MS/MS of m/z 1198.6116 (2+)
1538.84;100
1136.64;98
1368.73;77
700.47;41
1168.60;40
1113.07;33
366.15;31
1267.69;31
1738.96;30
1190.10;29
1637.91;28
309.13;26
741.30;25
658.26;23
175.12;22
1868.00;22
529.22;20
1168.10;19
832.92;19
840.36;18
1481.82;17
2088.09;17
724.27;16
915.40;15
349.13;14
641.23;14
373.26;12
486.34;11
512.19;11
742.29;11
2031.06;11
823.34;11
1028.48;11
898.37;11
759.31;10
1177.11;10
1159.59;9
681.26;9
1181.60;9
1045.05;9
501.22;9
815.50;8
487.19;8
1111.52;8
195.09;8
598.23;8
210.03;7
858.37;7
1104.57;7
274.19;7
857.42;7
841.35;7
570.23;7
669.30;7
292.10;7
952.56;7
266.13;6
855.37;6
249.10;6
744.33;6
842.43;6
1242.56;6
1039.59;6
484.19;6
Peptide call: (carb)-QHGYETVGITMPSHDTIIVVR, more likely than not
Annotated peaks:
175.12  y1
195.09  HG internal
274.19  y2
292.10  b2-NH3
309.13  b2
349.13  b3-NH3
366.15  b3
373.26  y3
486.34  y4
487.19  HGYE internal
501.22  a4
512.19  b4-NH3
529.22  b4
641.23  b5-NH3
658.26  b5
700.47  y6
741.30  b6-H2O
742.29  b6-NH3
759.31  b6
815.50  y7
840.36  b7-H2O
841.35  b7-NH3
858.37  b7
898.37  b8-NH3
915.40  b8
952.56  y8
1028.48  b9
1039.59  y9
1104.57  y20-NH3^2+
1111.52  b10-H2O
1113.07  y20^2+
1136.64  y10
1190.10  parent-NH3^2+
1242.56  b11-H2O
1267.69  y11
1368.73  y12
1481.82  y13
1538.84  y14
1637.91  y15
1738.96  y16
1868.00  y17
2031.06  y18
2088.09  y19

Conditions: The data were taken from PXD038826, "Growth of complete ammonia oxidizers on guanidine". The analysed material came from Candidatus Nitrospira inopinata. enzyme=trypsin. Peptides were fragmented with HCD and the spectra were recorded on Q Exactive HF.